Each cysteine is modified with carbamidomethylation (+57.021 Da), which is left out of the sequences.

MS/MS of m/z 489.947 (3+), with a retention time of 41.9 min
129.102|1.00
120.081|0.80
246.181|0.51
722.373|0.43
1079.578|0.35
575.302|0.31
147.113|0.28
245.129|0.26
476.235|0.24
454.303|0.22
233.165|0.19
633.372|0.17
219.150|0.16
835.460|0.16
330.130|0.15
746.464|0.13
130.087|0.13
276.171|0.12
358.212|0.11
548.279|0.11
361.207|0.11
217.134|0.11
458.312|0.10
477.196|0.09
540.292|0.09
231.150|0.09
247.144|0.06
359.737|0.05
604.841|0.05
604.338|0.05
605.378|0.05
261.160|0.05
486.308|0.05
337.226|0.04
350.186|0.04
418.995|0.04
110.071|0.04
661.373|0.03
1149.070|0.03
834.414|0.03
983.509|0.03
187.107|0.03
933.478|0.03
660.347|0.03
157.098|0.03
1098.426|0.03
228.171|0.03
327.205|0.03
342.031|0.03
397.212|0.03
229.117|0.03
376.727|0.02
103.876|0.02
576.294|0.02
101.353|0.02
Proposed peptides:
- IFKPFIFVDDVK (prob. 99%)
Modifications: none | Formula: C74H110N14O17 | Matched intensity: 85% | Cleavages seen: 10 of 11 | Protein match: Secernin-1 (SCRN1, Q12765) | Protein positions: 304-315 | Residues the ladder does not order: I1-F2
Assigned peaks: {"imm(F)": 120.081, "y1-H2O": 129.102, "y1-NH3": 130.087, "y1": 147.113, "internal-PF-CO": 217.134, "internal-FV-CO": 219.150, "y2-H2O": 228.171, "a2": 233.165, "internal-PF": 245.129, "y2": 246.181, "internal-FV": 247.144, "b2": 261.160, "internal-FK": 276.171, "internal-VDD": 330.130, "internal-PFI": 358.212, "y3": 361.207, "a4": 458.312, "y4": 476.235, "internal-FVDD": 477.196, "b4": 486.308, "y9 2+": 540.292, "y5": 575.302, "y10 2+": 604.338, "y10 2+ iso1": 604.841, "a5": 605.378, "b5": 633.372, "y6": 722.373, "b6": 746.464, "y7": 835.460, "y9": 1079.578}

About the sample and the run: The sample was obtained from Homo sapiens. Sample conditions: run type: fraction series; strain: Hep3B; material: cells; health: hepatocellular carcinoma; method: Q Exactive, data-dependent LC-MS/MS; fraction: fraction 19. Precursors were fragmented using HCD.